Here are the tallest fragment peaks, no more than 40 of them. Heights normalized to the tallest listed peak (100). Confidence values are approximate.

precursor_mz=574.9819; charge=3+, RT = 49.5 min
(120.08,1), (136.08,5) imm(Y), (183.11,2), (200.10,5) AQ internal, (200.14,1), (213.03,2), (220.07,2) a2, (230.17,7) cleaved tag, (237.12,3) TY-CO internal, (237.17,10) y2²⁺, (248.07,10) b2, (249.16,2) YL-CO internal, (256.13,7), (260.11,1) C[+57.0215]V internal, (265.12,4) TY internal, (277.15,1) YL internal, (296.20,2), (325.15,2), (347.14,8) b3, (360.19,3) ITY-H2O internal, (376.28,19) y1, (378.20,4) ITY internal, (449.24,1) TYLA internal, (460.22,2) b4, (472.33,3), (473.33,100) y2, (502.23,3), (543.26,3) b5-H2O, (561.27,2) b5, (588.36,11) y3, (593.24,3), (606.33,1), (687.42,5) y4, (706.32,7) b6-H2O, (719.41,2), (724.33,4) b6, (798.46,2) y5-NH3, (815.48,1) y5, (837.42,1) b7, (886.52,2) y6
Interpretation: SC[+57.0215]VITYLAQVDPK[+229.1629], 0.99
Mods: carbamidomethylation on C2 and a TMT 6/10/11-plex tag on K13 | Formula: C74[13C]4H128N17[15N]O23S | Calculated monoisotopic mass: 1721.9225 Da | Precursor mass error: +0.8 ppm | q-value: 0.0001 | Measured neutral mass: 1721.924 Da | Order not fixed by the main ion series: S1-C2

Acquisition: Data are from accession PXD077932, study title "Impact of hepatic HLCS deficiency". Species of origin: Mus musculus. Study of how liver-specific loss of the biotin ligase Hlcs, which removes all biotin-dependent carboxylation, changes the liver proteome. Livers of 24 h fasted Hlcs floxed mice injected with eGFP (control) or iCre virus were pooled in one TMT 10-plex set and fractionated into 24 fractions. Experimental condition: run type: fraction series; material: liver; genotype: Hlcs floxed; time: 24 h fasted; tmt mix: eGFP-injected control and iCre-injected Hlcs liver knockout; fraction: 1. enzyme=trypsin. Acquisition details: instrument Orbitrap Fusion Lumos, fragmentation HCD.